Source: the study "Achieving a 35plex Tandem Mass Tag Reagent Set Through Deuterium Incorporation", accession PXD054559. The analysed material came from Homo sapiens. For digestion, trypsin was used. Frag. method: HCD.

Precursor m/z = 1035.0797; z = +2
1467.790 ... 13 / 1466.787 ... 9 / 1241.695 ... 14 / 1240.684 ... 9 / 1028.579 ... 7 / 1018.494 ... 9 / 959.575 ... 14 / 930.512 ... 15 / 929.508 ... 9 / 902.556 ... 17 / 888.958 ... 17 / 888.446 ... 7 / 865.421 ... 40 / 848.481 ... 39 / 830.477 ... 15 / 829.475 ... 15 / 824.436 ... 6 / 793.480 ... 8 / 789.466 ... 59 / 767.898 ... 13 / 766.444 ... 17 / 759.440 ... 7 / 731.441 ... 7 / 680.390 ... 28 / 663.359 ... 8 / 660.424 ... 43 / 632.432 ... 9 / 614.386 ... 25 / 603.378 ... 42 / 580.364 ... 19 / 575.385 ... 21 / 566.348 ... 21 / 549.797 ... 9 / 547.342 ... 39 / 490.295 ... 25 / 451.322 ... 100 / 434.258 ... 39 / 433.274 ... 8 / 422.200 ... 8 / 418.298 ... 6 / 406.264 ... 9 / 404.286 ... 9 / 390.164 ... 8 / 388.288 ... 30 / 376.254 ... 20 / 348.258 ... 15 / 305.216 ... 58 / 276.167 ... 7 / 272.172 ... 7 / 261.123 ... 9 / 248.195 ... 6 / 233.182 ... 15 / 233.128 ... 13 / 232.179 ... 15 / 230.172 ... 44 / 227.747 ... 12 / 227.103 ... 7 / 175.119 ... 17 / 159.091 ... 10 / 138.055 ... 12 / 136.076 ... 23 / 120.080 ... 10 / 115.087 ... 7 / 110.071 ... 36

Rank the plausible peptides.
(tmtpro)-AGGLPEPTLYWEK(tmtpro) - confident

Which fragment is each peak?
451.322: y1 | 305.216: tag ion | 603.378: b4 | 490.295: b3 | 136.076: imm. Y | 575.385: a4 | 376.254: b1 | 580.364: y2 | 766.444: y3 | 830.477: b6 iso1 | 829.475: b6 | 348.258: a1 | 1467.790: y9 iso1 | 159.091: imm. W | 1466.787: y9 | 1240.684: y7 | 929.508: y4 | 433.274: b2

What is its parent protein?
Obscurin-like protein 1 (OBSL1, O75147), residues 151 to 163.

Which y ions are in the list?
y1, y2, y3, y4, y7 and y9.

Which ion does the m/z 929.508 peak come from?
The signal at m/z 929.508 is annotated y4: the last 4 residues (YWEK), charge 1+.

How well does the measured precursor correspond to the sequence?
Against the calculated m/z of 1035.0818, the error is -2.0 ppm.